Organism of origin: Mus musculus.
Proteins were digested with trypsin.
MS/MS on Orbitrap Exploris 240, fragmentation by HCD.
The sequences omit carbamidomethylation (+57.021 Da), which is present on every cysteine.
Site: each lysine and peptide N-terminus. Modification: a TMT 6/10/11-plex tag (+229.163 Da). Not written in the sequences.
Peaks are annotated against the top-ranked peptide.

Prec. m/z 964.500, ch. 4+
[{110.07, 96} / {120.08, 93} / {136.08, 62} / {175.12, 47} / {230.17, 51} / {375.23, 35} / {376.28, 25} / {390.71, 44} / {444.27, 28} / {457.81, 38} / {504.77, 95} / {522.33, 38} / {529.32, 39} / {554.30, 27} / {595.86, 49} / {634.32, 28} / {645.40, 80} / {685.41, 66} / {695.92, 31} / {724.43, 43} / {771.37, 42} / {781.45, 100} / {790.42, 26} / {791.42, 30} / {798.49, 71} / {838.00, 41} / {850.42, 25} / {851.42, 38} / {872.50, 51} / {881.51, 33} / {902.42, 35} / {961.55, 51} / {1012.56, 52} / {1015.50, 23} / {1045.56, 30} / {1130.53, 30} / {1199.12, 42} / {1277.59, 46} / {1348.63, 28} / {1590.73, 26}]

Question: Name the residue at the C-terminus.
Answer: Arginine, R.

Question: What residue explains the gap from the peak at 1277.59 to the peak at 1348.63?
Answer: The spacing of 71.04 matches alanine (A), whose residue mass is 71.04.

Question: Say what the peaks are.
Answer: 175.12: y(1)+ +R | 375.23: y(3)+ +SI | 634.32: y(6)+ +SGD | 771.37: y(7)+ +H | 902.42: y(8)+ +M | 1015.50: y(9)+ +L | 1130.53: y(10)+ +D | 1277.59: y(11)+ +F | 1348.63: y(12)+ +A | 1590.73: y(14)+ +NQ | 457.81: b(4)++ | 522.33: b(5)++ +E | 595.86: b(6)++ +F | 645.40: b(7)++ +V | 695.92: b(8)++ +T | 724.43: b(9)++ +G | 781.45: b(10)++ +N | 838.00: b(11)++ +L | 881.51: b(12)++ +S | 1012.56: b(14)++ +FD | 872.50: b(12)-H2O++ | 110.07: immonium H | 120.08: immonium F | 230.17: cleaved tag

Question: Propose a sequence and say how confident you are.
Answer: IKVDEFVTGNLSFDQINQAFDLMHSGDSIR
Match confidence: secure
Other possibilities: none found

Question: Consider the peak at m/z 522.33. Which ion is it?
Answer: What appears at m/z 522.33 is b(5)++, namely the first 5 residues (IKVDE), charge 2+.

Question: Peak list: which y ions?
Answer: y1, y3, y6, y7, y8, y9, y10, y11, y12 and y14.

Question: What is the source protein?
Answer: Alcohol dehydrogenase class-3 (Adh5, P28474), residues 340 to 369.